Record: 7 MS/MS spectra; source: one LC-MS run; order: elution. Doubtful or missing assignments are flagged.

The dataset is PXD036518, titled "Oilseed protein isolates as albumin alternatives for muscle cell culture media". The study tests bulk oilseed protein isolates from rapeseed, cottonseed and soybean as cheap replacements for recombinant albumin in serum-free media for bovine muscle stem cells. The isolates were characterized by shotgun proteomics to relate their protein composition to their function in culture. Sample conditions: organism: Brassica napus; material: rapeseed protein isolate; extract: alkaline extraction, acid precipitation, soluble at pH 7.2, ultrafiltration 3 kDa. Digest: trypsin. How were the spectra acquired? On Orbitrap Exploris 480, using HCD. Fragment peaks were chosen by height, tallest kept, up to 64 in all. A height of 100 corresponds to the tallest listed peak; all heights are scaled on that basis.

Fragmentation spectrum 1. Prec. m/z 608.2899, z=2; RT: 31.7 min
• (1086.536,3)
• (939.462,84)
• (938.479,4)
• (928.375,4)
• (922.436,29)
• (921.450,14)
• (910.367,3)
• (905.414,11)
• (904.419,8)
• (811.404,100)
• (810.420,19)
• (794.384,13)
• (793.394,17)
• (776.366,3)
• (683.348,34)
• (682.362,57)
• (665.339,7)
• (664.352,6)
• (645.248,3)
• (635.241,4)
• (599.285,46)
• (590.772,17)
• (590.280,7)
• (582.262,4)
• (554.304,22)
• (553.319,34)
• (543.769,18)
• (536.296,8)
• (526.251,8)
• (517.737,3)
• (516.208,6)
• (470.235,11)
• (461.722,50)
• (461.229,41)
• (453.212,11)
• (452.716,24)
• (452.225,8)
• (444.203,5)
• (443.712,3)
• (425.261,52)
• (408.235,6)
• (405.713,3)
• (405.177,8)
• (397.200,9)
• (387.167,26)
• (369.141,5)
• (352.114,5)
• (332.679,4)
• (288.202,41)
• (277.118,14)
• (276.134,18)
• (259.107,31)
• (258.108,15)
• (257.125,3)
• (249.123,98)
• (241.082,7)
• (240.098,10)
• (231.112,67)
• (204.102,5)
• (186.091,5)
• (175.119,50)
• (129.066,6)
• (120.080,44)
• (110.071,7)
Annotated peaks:
- 110.071: H immonium
- 120.080: F immonium
- 175.119: y1
- 249.123: a2
- 258.108: int(QQ[Deamidated])
- 259.107: b2-H2O
- 276.134: int(FQ)
- 277.118: b2
- 288.202: y2
- 332.679: y5-H2O(2+)
- 387.167: b3-H2O
- 397.200: y6-H2O(2+)
- 405.177: b3
- 408.235: y3-NH3
- 425.261: y3
- 461.229: y7-H2O(2+)
- 461.722: y7-NH3(2+)
- 470.235: y7(2+)
- 516.208: b4-H2O
- 536.296: y4-NH3
- 543.769: y8(2+)
- 553.319: y4
- 599.285: precursor-H2O(2+)
- 645.248: b5-H2O
- 664.352: y5-H2O
- 665.339: y5-NH3
- 682.362: y5
- 793.394: y6-H2O
- 794.384: y6-NH3
- 811.404: y6
- 910.367: b7-H2O
- 921.450: y7-H2O
- 922.436: y7-NH3
- 928.375: b7
- 939.462: y7
- 1086.536: y8
Peptide: EFQQ[Deamidated]EQHLR
Certainty: high
PTMs: deamidation on Q4
Precursor mass error: -2.3 ppm
Backbone bonds with an ion: 8 of 8
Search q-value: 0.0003
Order not fixed by the main ion series: none

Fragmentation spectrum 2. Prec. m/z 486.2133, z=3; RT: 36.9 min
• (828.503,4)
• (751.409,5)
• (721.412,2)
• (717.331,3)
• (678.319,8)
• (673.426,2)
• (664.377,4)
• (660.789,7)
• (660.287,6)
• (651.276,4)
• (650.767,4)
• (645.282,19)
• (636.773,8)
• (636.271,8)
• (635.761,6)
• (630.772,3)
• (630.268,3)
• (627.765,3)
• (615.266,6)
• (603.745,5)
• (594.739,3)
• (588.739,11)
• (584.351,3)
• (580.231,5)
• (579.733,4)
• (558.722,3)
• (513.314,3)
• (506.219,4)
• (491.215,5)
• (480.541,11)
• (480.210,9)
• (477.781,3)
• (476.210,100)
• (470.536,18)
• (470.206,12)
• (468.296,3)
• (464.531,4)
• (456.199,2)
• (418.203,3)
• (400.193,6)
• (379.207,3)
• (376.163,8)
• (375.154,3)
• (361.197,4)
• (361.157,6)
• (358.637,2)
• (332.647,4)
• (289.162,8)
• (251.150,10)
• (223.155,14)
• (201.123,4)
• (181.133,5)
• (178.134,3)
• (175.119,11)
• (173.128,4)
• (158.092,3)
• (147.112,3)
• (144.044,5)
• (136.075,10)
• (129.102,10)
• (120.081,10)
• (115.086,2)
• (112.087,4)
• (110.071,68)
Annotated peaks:
- 110.071: H immonium
- 112.087: R-NH3 immonium
- 120.081: F immonium
- 136.075: Y immonium
- 158.092: y1-NH3
- 175.119: y1
- 223.155: a2
- 251.150: b2
- 289.162: y3
- 358.637: y6(2+)
- 361.197: b3-H2O
- 379.207: b3
- 476.210: int(QSPY)
- 480.210: precursor-H2O(3+)
- 480.541: precursor-NH3(3+)
- 594.739: y10-H2O(2+)
- 603.745: y10(2+)
- 651.276: y11-H2O(2+)
- 660.287: y11(2+)
- 660.789: y11(2+) M+1
Peptide: HLQFQSPYEGGR + a calcium ion in place of two protons (+37.947 Da) (site open)
Certainty: very low

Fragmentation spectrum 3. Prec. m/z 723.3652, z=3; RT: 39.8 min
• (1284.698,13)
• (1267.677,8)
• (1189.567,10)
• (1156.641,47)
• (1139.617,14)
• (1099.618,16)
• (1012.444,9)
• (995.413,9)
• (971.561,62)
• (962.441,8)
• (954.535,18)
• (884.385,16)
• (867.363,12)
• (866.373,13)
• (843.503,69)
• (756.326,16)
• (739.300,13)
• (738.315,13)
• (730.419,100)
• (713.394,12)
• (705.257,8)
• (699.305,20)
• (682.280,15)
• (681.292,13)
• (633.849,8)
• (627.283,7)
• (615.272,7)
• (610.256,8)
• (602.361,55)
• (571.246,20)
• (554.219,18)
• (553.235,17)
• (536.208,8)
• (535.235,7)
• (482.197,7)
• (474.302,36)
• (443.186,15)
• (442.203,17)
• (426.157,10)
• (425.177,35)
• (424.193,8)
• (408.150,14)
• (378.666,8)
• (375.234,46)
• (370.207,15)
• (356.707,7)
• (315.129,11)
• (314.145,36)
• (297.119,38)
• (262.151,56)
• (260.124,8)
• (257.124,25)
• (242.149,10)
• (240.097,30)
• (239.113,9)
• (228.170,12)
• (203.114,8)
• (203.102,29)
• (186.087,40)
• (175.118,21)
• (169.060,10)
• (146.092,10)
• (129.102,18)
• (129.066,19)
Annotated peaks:
- 175.118: y1
- 186.087: int(QG)
- 239.113: b2-H2O
- 240.097: b2-NH3
- 242.149: int(QL)
- 257.124: b2
- 262.151: y2
- 297.119: b3-NH3
- 314.145: b3
- 315.129: int(GQQ[Deamidated])
- 356.707: y6-H2O(2+)
- 370.207: int(QQL)
- 375.234: y3
- 424.193: b4-H2O
- 425.177: b4-NH3
- 442.203: b4
- 443.186: int(QGQQ[Deamidated])
- 474.302: y4
- 553.235: b5-H2O
- 554.219: b5-NH3
- 571.246: b5
- 602.361: y5
- 633.849: y11-H2O(2+)
- 681.292: b6-H2O
- 682.280: b6-NH3
- 699.305: b6
- 713.394: y6-NH3
- 730.419: y6
- 738.315: b7-H2O
- 739.300: b7-NH3
- 756.326: b7
- 843.503: y7
- 866.373: b8-H2O
- 867.363: b8-NH3
- 884.385: b8
- 954.535: y8-NH3
- 971.561: y8
- 995.413: b9-NH3
- 1012.444: b9
- 1099.618: y9
- 1139.617: y10-NH3
- 1156.641: y10
- 1267.677: y11-NH3
- 1284.698: y11
Peptide: QQGQQ[Deamidated]QGQQGQQLQQVISR
Certainty: medium
Competing matches: QQGQ[Deamidated]QQGQQGQQLQQVISR (very low)
The site of the modification is ambiguous.

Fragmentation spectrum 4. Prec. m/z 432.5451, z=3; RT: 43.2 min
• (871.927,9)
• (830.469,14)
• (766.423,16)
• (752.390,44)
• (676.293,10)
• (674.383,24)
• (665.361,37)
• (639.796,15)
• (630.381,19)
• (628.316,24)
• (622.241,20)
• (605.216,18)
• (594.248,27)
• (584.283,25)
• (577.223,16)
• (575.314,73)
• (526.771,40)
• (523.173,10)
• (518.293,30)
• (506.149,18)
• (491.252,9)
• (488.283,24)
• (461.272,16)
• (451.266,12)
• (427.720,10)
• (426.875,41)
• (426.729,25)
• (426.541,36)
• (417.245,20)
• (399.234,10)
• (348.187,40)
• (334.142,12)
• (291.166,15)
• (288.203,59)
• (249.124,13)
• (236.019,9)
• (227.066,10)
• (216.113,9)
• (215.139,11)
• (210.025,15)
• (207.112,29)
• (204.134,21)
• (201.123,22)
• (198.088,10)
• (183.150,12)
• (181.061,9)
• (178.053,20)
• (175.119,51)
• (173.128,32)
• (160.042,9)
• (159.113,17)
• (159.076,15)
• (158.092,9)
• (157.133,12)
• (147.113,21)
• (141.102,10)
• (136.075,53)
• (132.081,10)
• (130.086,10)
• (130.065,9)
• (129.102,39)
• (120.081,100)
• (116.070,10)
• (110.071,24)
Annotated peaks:
- 158.092: y1-NH3
- 175.119: y1
- 227.066: b2-NH3
- 288.203: y2
- 399.234: y3-H2O
- 417.245: y3
- 426.541: precursor-H2O(3+)
- 426.875: precursor-H2O(3+) M+1
- 488.283: y4
- 491.252: y9(2+)
- 506.149: b5-NH3
- 523.173: b5
- 526.771: y10(2+)
- 575.314: y5
- 584.283: y11(2+)
- 594.248: a6
- 605.216: b6-NH3
- 622.241: b6
- 674.383: y6
- 830.469: y8
Peptide: QDAEGVVSAELR + a sodium ion in place of a proton (+21.982 Da) (site open)
Certainty: fairly high

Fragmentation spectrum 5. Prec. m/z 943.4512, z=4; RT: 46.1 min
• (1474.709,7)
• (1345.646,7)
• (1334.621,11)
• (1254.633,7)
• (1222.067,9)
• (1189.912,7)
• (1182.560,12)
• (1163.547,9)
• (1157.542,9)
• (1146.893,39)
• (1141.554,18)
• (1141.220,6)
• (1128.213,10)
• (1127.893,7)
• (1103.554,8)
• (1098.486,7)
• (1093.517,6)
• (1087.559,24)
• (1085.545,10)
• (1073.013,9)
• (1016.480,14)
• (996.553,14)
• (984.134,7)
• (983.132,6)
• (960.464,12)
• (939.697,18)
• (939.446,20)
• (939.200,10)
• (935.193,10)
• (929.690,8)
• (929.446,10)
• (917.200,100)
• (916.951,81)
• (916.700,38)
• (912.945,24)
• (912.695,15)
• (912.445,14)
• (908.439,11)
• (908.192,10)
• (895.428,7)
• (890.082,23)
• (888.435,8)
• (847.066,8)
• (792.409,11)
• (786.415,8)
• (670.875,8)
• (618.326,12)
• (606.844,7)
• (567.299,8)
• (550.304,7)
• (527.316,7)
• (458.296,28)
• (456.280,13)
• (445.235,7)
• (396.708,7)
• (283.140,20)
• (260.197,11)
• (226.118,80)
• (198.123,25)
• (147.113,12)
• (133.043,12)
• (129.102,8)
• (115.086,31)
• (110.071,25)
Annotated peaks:
- 110.071: H immonium
- 129.102: y1-H2O
- 133.043: C(cam) immonium
- 147.113: y1
- 198.123: a2
- 226.118: b2
- 260.197: y2
- 283.140: b3
- 396.708: b7(2+)
- 445.235: b8(2+)
- 458.296: y4
- 550.304: b10(2+)
- 606.844: b11(2+)
- 618.326: y5
- 670.875: b12(2+)
- 792.409: b7
- 847.066: b21(3+)
- 890.082: b22(3+)
- 939.200: precursor-NH3(4+)
- 939.446: precursor-NH3(4+) M+1
- 939.697: precursor-NH3(4+) M+2
- 1016.480: b17(2+)
- 1073.013: b18(2+)
- 1085.545: y9-H2O
- 1103.554: y9
- 1141.554: b19(2+)
- 1163.547: y28(3+)
- 1182.560: y29(3+)
- 1334.621: b22(2+)
Peptide: PQGPQQRPPLLQQC[Carbamidomethyl]C[Carbamidomethyl]NELHQEEP[Oxidation]LC[Carbamidomethyl]VC[Carbamidomethyl]PTLK
Certainty: medium
Competing matches: PQGPQQRPPLLQQC[Carbamidomethyl]C[Carbamidomethyl]NELH[Oxidation]QEEPLC[Carbamidomethyl]VC[Carbamidomethyl]PTLK (very low)
The site of the modification is ambiguous.

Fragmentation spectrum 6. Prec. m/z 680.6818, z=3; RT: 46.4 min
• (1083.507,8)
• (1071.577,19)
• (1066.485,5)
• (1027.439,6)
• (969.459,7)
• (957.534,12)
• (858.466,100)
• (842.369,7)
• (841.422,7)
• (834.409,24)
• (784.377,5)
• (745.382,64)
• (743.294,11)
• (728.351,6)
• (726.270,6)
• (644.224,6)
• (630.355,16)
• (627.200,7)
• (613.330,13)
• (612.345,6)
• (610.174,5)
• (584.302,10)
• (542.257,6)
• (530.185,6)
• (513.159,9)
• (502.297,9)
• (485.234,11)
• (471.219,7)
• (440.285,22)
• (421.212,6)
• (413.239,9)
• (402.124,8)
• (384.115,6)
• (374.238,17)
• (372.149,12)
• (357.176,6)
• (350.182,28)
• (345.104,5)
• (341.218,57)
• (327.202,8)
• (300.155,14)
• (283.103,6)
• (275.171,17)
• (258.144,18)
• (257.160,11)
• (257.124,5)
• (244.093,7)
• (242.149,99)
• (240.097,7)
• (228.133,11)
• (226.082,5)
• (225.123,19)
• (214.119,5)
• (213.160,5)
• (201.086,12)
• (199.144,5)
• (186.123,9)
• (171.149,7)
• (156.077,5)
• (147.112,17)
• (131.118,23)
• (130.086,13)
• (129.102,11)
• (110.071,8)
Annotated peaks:
- 129.102: y1-H2O
- 130.086: y1-NH3
- 147.112: y1
- 171.149: int(VV-CO)
- 186.123: int(VN-CO)
- 199.144: int(VV)
- 213.160: int(VL)
- 214.119: int(VN)
- 225.123: b2-NH3
- 228.133: int(QV)
- 242.149: b2
- 244.093: int(DQ)
- 257.124: int(QQ)
- 257.160: y2-H2O
- 258.144: y2-NH3
- 275.171: y2
- 327.202: int(QVV)
- 341.218: b3
- 345.104: int(NDN[Deamidated])
- 357.176: int(LDQ)
- 372.149: int(DQQ)
- 374.238: y3
- 402.124: int(NDN[Deamidated]G)
- 440.285: b4
- 471.219: int(DQQV)
- 485.234: int(LDQQ)
- 502.297: y4
- 613.330: y5-NH3
- 630.355: y5
- 728.351: y6-NH3
- 745.382: y6
- 784.377: b7
- 858.466: y7
- 957.534: y8
- 969.459: b9
- 1066.485: b10-NH3
- 1071.577: y9
- 1083.507: b10
Peptide: IQVVNDN[Deamidated]GQNVLDQQVQK
Certainty: fairly high
Competing matches: IQVVN[Deamidated]DNGQNVLDQQVQK (very low)
The site of the modification is ambiguous.
PTMs: deamidation on N7
Precursor mass error: -2.3 ppm
Backbone bonds with an ion: 13 of 17
Order not fixed by the main ion series: I1-Q2, N5-N7, G8-Q9

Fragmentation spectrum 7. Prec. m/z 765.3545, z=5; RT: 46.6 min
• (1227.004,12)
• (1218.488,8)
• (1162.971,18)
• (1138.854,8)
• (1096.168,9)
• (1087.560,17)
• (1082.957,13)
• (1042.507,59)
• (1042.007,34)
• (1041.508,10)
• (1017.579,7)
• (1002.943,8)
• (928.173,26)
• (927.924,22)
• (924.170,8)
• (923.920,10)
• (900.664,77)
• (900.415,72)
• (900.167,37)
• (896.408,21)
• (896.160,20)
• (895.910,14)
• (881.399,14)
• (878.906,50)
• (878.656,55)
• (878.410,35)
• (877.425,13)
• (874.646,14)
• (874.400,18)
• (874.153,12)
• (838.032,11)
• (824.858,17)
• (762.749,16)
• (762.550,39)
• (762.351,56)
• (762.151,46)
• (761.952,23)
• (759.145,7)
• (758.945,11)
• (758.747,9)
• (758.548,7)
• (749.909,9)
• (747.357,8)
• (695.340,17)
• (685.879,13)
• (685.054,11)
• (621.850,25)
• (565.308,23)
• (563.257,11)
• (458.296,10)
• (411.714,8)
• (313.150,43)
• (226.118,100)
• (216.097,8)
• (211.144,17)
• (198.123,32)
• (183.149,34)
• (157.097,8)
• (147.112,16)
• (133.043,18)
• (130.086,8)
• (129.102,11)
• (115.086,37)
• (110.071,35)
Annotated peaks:
- 110.071: H immonium
- 129.102: y1-H2O
- 130.086: y1-NH3
- 133.043: C(cam) immonium
- 147.112: y1
- 198.123: a2
- 226.118: b2
- 313.150: b3
- 411.714: b7(2+)
- 458.296: y4
- 565.308: b10(2+)
- 621.850: b11(2+)
- 685.879: b12(2+)
- 749.909: b13(2+)
- 761.952: precursor-NH3(5+)
- 762.151: precursor-NH3(5+) M+1
- 762.351: precursor-NH3(5+) M+2
- 762.550: precursor-NH3(5+) M+3
- 824.858: y13(2+)
- 877.425: y7
- 881.399: y14(2+)
- 1002.943: y16(2+)
- 1082.957: y17(2+)
- 1087.560: y9
- 1162.971: y18(2+)
- 1218.488: y19-NH3(2+)
- 1227.004: y19(2+)
Peptide: PQSPQQRPPLLQQC[Carbamidomethyl]C[Carbamidomethyl]NELHQEEPLC[Carbamidomethyl]VC[Carbamidomethyl]PTLK with a calcium ion in place of two protons (+37.947 Da) (unlocalised)
Certainty: fairly high